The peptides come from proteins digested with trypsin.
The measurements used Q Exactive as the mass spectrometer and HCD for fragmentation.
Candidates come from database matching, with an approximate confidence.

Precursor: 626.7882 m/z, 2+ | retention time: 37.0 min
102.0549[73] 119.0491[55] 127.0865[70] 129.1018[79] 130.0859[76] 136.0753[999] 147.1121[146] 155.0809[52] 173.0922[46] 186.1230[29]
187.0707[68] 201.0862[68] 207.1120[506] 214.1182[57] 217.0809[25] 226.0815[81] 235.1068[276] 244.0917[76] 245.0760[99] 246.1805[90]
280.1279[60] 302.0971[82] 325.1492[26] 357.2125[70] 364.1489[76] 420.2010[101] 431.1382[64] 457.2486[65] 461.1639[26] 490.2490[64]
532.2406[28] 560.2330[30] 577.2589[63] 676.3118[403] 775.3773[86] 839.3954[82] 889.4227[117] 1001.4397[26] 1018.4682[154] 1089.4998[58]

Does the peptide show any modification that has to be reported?
No, none.

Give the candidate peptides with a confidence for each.
1. YAENVGEDEVK - high

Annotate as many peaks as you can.
102.05 [immonium E] | 129.10 [y_1-H2O] | 130.09 [y_1-NH3] | 136.08 [immonium Y] | 147.11 [y_1] | 173.09 [AE-CO internal] | 186.12 [NV-CO internal] | 187.07 [GE internal] | 201.09 [AE internal] | 207.11 [a_2] | 214.12 [NV internal] | 217.08 [ED-CO internal] | 226.08 [EN-H2O internal] | 235.11 [b_2] | 244.09 [EN internal] | 245.08 [ED internal] | 246.18 [y_2] | 302.10 [GED internal] | 357.21 [y_3-H2O] | 364.15 [b_3] | 431.14 [GEDE internal] | 461.16 [b_4-NH3] | 490.25 [y_4] | 560.23 [b_5-NH3] | 577.26 [b_5] | 676.31 [y_6] | 775.38 [y_7] | 889.42 [y_8] | 1001.44 [y_9-NH3] | 1018.47 [y_9] | 1089.50 [y_10]

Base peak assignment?
Peak m/z 136.0753 -> immonium Y: the immonium ion of tyrosine.